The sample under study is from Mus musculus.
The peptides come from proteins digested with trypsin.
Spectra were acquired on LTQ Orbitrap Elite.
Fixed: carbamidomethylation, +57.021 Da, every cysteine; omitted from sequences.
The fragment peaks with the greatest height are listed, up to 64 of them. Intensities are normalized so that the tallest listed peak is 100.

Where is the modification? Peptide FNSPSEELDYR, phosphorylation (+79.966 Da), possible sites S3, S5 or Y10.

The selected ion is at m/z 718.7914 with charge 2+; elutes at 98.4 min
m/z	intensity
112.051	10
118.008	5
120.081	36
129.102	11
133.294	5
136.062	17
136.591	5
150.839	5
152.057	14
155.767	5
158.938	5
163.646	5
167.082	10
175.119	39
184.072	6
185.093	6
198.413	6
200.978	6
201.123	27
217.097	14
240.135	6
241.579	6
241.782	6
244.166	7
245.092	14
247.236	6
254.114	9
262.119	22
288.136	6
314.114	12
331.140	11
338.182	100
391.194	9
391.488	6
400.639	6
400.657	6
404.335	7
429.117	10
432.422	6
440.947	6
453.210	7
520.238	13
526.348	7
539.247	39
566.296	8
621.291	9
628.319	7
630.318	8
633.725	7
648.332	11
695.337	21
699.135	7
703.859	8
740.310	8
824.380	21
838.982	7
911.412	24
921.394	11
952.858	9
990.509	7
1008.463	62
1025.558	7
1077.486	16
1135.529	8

FNS(ph)PSEELDYR, with S3 as the site. Ion evidence (b3 at 429.117, y7 at 911.412 and y8 at 1008.463) fits S3, not S5. The site that agrees with y2 at 338.182, y7 at 911.412 and y8 at 1008.463 is S3 and not Y10.

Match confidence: 0.99
Ion assignments: y1 = 175.119, y2 = 338.182, y3 = 453.210, y4 = 566.296, y5 = 695.337, y6 = 824.380, y7 = 911.412, y8 = 1008.463, b2 = 262.119, b3 = 429.117, y9-H3PO4 = 1077.486, y9-H3PO4++ = 539.247, b2-NH3 = 245.092, b3-H3PO4 = 331.140, int. PS-H2O = 167.082, int. PS = 185.093, imm. F = 120.081